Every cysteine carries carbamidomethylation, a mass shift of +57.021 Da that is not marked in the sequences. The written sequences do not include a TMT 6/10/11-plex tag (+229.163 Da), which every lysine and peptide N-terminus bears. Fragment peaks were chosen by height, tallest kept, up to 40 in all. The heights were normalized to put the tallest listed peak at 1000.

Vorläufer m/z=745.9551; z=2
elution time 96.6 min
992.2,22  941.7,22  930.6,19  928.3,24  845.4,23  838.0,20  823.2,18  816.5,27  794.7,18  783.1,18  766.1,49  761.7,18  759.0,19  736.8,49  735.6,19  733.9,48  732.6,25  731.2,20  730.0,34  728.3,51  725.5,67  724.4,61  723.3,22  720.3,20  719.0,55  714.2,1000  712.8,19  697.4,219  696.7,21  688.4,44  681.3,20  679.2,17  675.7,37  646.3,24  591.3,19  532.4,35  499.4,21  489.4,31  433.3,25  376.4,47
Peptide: GLVM[Oxidation]VAGELK - 90%
Mods: oxidation on M4
Elemental formula: C61[13C]8H121N13[15N]2O18S
Theoretical neutral mass: 1489.8944 Da
Precursor mass error: +0.8 ppm
Bonds covered: 5 of 9
From protein: LIM domain kinase 1 (LIMK1, P53667)
Residues: 94-103
Order not fixed by the main ion series: G1-V3, V5-A6, G7-E8
Identified fragments: 376.4: y1 +K | 489.4: y2 +L | 499.4: b3 +GLV | 646.3: b4 +M[Oxidation] | 816.5: b6 +VA

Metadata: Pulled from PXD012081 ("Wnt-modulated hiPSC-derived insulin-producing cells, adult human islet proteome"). Sampled organism(s): Homo sapiens. Cells and islets lysed, FASP digestion, TMT 11-plex labelling, offline basic pH reversed-phase fractionation into 12 fractions; nanoLC (Accucore C18, 2.5 h gradient) on Orbitrap Fusion with multi-notch SPS-MS3 quantification. The sample: run type: fraction series; material: hiPSC-derived pancreatic endocrine cells and adult pancreatic islets (mixed in TMT pool); extract: basic pH reversed-phase peptide fraction. Enzyme used for proteolysis: trypsin. Spectra were recorded on Orbitrap Fusion using CID fragmentation. Expect fragment mass errors of up to 0.5 m/z.